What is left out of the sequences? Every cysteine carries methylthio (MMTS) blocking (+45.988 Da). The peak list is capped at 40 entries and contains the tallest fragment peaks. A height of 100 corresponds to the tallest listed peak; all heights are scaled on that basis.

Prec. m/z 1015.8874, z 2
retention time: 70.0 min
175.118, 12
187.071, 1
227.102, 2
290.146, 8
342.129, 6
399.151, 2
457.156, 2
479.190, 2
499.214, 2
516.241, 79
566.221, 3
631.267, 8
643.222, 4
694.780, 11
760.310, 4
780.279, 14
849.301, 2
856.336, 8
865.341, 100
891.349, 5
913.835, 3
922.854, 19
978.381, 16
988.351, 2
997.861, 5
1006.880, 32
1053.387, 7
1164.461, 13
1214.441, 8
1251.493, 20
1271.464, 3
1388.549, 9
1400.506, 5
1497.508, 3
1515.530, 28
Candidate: GEDPEDHSWSMEDPEDR
Confidence: 99%
Mods: none; Theoretical neutral mass: 2029.7596 Da; Error: +0.3 ppm; Backbone bonds with an ion: 13 of 16; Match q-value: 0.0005; From protein: Secreted protein (HPBE_LOCUS10656, A0A183FRZ5); Protein's organism: Heligmosomoides polygyrus; Neutral mass: 2029.760 Da
Peaks accounted for: y1 175.118, b2 187.071, PE internal 227.102, y2 290.146, EDP internal 342.129, b4 399.151, DPED internal 457.156, PEDH internal 479.190, y4-NH3 499.214, y4 516.241, PEDHS internal 566.221, y5 631.267, b6 643.222, y11(2+) 694.780, y6 760.310, b7 780.279, b8-H2O 849.301, y14-H2O(2+) 856.336, y14(2+) 865.341, y7 891.349, y15(2+) 922.854, y8 978.381, p-H2O(2+) 1006.880, b9 1053.387, y9 1164.461, y10 1251.493, b11 1271.464, y11 1388.549, b12 1400.506, b13-H2O 1497.508, b13 1515.530

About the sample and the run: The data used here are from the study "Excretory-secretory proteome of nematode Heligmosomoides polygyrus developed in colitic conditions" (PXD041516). The sample originates from Heligmosomoides polygyrus bakeri. The sample: material: excretory-secretory products; time: L4 stage (6 days post infection). Peptides were generated by digestion with trypsin. Instrument used: LTQ Orbitrap Elite.